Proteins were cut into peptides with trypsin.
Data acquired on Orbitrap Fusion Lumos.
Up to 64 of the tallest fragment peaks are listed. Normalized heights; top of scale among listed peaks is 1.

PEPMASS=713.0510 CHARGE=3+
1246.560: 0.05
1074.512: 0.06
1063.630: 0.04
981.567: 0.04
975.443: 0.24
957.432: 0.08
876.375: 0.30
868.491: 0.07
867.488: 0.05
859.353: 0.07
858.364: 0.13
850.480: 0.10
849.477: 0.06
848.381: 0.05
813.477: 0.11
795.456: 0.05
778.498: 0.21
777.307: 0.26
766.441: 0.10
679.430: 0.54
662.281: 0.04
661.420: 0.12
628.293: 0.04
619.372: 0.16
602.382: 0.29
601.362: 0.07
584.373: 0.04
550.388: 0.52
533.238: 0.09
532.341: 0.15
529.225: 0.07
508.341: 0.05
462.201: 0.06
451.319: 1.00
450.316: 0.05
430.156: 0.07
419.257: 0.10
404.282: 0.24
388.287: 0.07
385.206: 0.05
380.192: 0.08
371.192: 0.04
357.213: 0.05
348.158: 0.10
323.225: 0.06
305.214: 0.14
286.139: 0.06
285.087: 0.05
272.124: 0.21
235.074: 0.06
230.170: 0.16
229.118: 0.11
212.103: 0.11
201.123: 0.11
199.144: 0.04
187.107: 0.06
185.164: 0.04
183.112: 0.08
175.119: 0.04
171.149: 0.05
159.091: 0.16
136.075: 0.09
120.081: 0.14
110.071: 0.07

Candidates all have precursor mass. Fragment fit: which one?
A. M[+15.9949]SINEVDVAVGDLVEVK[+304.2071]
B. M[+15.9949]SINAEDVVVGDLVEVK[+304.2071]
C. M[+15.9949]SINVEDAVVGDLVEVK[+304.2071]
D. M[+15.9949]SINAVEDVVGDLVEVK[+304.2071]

(B)
Matched b and y ions: 11 for A, 15 for B, 12 for C and 13 for D.

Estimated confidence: 99%
Explained peaks:
ion	m/z
y1	451.319
y3	679.430
y2	550.388
b8	876.375
b7	777.307
b9	975.443
y4	778.498
int(VGD)	272.124
cleaved tag	305.214
b8-18	858.364
y3-18	661.420
int(SI)	201.123
int(DL)	229.118
b3	348.158
b5	533.238
b9-18	957.432
int(SI-18)	183.112
b8-17	859.353
int(NAED)	430.156
b4	462.201
b2	235.074
int(GDL)	286.139
b10	1074.512
b12	1246.560
int(VGDL)	385.206
a8	848.381
int(VV-28)	171.149
int(VVGD)	371.192
int(VV)	199.144
y7	1063.630
b6	662.281